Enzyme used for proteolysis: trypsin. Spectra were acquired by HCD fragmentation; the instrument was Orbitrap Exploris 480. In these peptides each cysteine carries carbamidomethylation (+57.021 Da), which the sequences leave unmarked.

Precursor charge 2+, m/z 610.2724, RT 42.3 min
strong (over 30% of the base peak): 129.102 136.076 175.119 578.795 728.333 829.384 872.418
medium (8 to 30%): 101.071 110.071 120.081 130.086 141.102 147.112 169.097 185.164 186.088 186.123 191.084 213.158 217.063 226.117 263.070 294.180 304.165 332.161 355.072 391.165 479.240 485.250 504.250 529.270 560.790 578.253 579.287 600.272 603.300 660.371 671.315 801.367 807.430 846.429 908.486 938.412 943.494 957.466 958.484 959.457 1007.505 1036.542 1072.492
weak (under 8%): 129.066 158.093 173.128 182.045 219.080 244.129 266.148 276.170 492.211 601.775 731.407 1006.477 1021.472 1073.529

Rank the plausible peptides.
M(ox)DKTGADFYR (secure)

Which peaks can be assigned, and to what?
y1+ +R (175.119), y3+ +FY (485.250), y4+ +D (600.272), y5+ +A (671.315), y6+ +G (728.333), y7+ +T (829.384), y8+ +K (957.466), y8++ (479.240), y9+ +D (1072.492), b2+ +M(ox)D (263.070), b3+ +K (391.165), b4+ +T (492.211), y1-NH3+ (158.093), Imm-F (120.081), Imm-Y (136.076)

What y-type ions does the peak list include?
y1, y3, y4, y5, y6, y7, y8 and y9.